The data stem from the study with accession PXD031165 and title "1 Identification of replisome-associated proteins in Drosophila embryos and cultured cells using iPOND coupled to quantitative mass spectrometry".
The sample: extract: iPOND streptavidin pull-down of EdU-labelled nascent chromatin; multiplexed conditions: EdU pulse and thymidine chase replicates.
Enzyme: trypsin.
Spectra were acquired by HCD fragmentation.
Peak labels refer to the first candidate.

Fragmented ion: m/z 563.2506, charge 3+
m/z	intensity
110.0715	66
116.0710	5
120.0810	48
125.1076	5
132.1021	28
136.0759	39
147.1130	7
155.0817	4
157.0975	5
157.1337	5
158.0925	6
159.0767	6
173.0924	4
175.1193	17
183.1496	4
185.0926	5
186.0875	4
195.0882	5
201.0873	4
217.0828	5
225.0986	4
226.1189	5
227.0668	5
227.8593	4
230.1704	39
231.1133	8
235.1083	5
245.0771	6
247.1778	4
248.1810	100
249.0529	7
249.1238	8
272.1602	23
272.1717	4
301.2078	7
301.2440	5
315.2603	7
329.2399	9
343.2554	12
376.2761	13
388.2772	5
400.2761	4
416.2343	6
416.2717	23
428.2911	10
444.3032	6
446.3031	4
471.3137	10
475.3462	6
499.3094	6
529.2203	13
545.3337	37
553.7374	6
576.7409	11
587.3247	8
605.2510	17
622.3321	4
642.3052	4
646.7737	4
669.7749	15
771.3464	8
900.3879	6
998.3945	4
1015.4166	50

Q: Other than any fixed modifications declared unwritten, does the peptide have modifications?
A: Yes. Mods: carbamidomethylation on C3.

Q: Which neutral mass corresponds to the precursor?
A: 1686.730 Da, where the mass equals 3 times (m/z − 1.00728).

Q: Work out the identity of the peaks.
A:
132.1021 y1
529.2203 b4
642.3052 b5
771.3464 b6
900.3879 b7
1015.4166 b8
576.7409 b9^2+
605.2510 b10^2+
669.7749 b11^2+
998.3945 b8-NH3
110.0715 imm H
120.0810 imm F

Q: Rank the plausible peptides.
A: RPC[+57.0215]DLEEDHGEFAI
Confidence: very high, 99%
Runners-up: none in contention

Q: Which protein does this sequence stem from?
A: procollagen-proline 4-dioxygenase (PH4alphaEFB, Q9VA69), residues 537 to 550.

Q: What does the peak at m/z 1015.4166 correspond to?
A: The ion b8 gives the peak at m/z 1015.4166; it corresponds to the first 8 residues (RPCDLEED), charge 1+.

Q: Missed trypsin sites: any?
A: None were missed.